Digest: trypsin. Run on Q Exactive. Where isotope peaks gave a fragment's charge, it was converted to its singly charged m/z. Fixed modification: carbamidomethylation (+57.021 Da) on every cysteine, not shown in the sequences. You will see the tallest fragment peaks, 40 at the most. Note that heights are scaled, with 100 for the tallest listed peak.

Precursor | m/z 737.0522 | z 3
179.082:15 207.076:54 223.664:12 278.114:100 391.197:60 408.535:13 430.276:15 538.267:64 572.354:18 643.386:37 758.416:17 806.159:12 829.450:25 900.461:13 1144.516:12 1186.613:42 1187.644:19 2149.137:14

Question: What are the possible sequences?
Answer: [Carbamyl]-YALFMIQIGQTAADAAAAALR [0.90]

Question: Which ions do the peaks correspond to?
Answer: [(179.082, "a1"), (207.076, "b1"), (278.114, "b2"), (391.197, "b3"), (430.276, "y4"), (538.267, "b4"), (572.354, "y6"), (643.386, "y7"), (758.416, "y8"), (829.450, "y9"), (1186.613, "y13")]

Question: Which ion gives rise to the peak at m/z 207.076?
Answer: The annotation at m/z 207.076 is b1, which stands for the first residue (Y), charge 1+.